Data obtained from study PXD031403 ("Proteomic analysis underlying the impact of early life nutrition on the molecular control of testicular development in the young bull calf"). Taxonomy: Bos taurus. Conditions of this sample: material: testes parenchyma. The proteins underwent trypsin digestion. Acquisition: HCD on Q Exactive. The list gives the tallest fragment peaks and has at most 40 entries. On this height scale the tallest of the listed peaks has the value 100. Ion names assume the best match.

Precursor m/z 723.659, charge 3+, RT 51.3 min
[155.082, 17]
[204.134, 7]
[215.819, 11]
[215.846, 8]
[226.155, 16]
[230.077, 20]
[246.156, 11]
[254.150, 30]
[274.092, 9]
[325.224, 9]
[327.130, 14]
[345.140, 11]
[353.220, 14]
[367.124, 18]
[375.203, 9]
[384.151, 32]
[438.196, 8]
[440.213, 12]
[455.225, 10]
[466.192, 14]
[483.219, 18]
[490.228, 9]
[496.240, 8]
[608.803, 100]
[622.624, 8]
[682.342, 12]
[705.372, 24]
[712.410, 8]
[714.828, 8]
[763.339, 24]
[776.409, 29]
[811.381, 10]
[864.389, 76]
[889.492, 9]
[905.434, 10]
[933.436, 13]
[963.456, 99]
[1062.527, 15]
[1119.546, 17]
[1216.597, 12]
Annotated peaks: 204.134: y2, 496.240: y4, 622.624: y17(3+), 682.342: y6, 811.381: y7, 933.436: y17(2+)
Call: ESSPFISHGEADTESVYEGK, probability 90%
Formula: C93H137N23O37; Intensity explained: 7%; Measured neutral mass: 2167.955 Da